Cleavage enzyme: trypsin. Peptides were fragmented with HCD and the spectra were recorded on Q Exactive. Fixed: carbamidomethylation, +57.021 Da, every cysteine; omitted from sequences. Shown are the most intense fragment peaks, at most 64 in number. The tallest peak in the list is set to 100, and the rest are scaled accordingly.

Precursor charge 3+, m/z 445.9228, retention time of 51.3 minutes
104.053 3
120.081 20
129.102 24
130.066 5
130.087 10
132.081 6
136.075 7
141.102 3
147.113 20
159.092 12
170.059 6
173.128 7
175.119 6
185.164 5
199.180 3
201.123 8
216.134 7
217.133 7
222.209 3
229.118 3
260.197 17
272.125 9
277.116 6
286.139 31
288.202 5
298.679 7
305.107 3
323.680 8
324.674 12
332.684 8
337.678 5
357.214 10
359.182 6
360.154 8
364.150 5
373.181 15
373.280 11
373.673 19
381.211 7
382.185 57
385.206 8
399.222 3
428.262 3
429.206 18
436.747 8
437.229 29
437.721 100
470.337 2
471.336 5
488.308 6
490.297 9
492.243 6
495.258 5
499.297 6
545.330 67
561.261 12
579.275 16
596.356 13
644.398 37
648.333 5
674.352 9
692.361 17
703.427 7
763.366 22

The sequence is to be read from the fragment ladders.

Charge 3+ and m/z 445.9228 put the neutral mass of the precursor at 1334.747 Da.

From a start of water plus a proton (19.018), the y ions read from the C-terminal end:
y1 147.113: +128.095 = K
y2 260.197: +113.084 = L/I
y3 373.280: +113.083 = L/I
y4 488.308: +115.028 = D
y5 545.330: +57.022 = G
y6 644.398: +99.068 = V
The whole peptide (MH+) lies 691.36 above the last y ion, matching a gap (residues unknown)

b-ion ladder, read starting at the N-terminus, from a single proton (1.007):
b2 216.134: +215.127 = possibly K + S
b4 492.243: +276.109 = possibly E + F
b5 579.275: +87.032 = S
b6 692.361: +113.086 = L/I

What the steps support is [215.127][276.109]SLVGDLLK; they leave the rest open. Leu and Ile weigh the same, so both are written L.

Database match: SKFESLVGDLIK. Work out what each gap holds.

215.127 Da is SK, whose residues add up to 215.127.
276.109 Da is FE, whose residues add up to 276.111.
Calculated mass 1334.745 Da; observed 1334.747 Da.

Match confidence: firm
Ion assignments: 120.081 = imm F, 129.102 = y1-H2O, 130.087 = y1-NH3, 147.113 = y1, 216.134 = b2, 260.197 = y2, 272.125 = int VGD, 286.139 = int GDL, 337.678 = b6-H2O++, 357.214 = int SLVG, 364.150 = int FES, 373.280 = y3, 385.206 = int LVGD, 399.222 = int GDLI, 488.308 = y4, 492.243 = b4, 545.330 = y5, 561.261 = b5-H2O, 579.275 = b5, 644.398 = y6, 674.352 = b6-H2O, 692.361 = b6